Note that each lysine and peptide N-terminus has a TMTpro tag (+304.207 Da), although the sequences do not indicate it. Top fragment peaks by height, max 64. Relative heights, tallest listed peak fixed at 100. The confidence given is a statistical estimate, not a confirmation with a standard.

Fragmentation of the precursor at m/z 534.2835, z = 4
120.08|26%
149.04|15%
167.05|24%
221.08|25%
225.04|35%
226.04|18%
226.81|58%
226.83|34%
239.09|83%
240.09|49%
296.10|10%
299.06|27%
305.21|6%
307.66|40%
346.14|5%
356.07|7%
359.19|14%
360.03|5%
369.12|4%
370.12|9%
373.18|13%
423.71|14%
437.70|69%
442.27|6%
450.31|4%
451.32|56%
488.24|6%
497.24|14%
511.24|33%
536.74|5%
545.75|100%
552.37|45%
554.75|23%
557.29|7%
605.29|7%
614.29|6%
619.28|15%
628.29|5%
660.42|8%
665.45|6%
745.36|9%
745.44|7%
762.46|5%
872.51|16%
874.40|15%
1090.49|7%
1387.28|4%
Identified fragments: y1 (451.32), y2 (552.37), y3 (665.45), b1 (442.27), b2 (557.29), b3++ (307.66), b4 (745.36), b4++ (373.18), b5 (874.40), b5++ (437.70), b6++ (511.24), b7++ (554.75), b8++ (628.29), y4-H2O (762.46), b7-H2O (1090.49), b7-H2O++ (545.75), b8-H2O++ (619.28), Imm-F (120.08), tag ion (305.21)
Proposed peptide: HDGMEFSFVDLTK
P(correct): 99%
PTMs: only the fixed ones
Chemical formula: C84[13C]14H150N18[15N]4O28S
Backbone bonds with an ion: 11 of 12
Protein: Cystathionine gamma-lyase (metB, Q6MGX4)
Protein's organism: Bdellovibrio bacteriovorus
Residues whose order the peaks leave open: V9-D10

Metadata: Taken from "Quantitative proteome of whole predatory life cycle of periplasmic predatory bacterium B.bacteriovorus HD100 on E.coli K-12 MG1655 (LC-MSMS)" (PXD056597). Derived from Bdellovibrio bacteriovorus HD100. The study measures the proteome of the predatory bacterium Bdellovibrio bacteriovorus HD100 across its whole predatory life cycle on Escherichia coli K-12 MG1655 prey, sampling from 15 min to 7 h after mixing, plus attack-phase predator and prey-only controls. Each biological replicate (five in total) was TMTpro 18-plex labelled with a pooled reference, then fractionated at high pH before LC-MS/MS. Sample conditions: strain: HD100 and K-12 MG1655; material: cell pellet; genotype: wild type; medium: Ca/HEPES buffer. Protease used: trypsin. Data acquired on Orbitrap Fusion Lumos.